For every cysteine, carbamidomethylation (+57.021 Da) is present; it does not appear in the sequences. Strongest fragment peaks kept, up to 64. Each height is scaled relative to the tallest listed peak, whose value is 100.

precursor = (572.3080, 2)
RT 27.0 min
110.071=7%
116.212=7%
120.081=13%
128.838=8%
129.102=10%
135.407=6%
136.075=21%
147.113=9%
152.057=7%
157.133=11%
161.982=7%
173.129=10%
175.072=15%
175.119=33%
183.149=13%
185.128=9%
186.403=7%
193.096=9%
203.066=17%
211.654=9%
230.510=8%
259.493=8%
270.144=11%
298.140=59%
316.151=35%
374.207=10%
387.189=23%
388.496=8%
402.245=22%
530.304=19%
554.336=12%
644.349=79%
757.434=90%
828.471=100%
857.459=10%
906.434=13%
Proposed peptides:
#1 DSLALNQQVR (0.99)
PTMs: none | Measured neutral mass: 1142.601 Da
Identified fragments: 157.133: internal LA-CO, 175.072: a2, 175.119: y1, 185.128: internal LA, 203.066: b2, 298.140: b3-H2O, 316.151: b3, 387.189: b4, 402.245: y3, 530.304: y4, 644.349: y5, 757.434: y6, 828.471: y7

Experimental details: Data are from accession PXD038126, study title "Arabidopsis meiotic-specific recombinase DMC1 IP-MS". Species sampled: Arabidopsis thaliana. Anti-FLAG immunoprecipitation; reduction with DTT, acrylamide alkylation, FASP trypsin digestion; nanoLC (EASY-nLC 1200, C18) coupled to Orbitrap Fusion Lumos, HCD data-dependent MS/MS; Proteome Discoverer/Mascot search with lysine ubiquitination. The sample: treatment: anti-FLAG immunoprecipitation. The peptides result from digestion with trypsin. Instrument: Orbitrap Fusion Lumos, HCD.